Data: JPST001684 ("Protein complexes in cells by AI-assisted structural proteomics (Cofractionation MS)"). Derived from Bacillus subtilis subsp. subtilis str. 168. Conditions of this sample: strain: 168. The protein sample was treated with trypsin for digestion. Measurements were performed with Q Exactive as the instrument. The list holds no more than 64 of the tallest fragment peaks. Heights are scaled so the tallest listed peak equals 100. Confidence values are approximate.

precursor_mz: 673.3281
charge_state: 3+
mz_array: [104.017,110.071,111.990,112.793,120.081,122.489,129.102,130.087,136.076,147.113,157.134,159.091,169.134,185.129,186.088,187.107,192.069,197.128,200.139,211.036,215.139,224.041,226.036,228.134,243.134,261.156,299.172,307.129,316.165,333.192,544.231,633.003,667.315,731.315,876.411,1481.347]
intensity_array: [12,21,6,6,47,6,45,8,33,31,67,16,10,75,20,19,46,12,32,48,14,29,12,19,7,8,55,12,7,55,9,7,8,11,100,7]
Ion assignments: y1 = 147.113; y2 = 333.192; y7 = 876.411; b2 = 185.129; b3 = 299.172; y1-H2O = 129.102; y1-NH3 = 130.087; y2-NH3 = 316.165; a2 = 157.134; internal AN = 186.088; internal NL-CO = 200.139; internal NL = 228.134; imm(H) = 110.071; imm(F) = 120.081; imm(W) = 159.091
Best match: IANLFEGM[+15.9949]HIPTTEDWK
ID confidence: 90%
Theoretical neutral mass: 2016.9615 Da
Cleavages seen: 5 of 16
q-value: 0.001
Organism: Bacillus subtilis
Precursor neutral mass: 2016.962 Da
Order taken from the database: I1-A2, L4-I10, P11-D15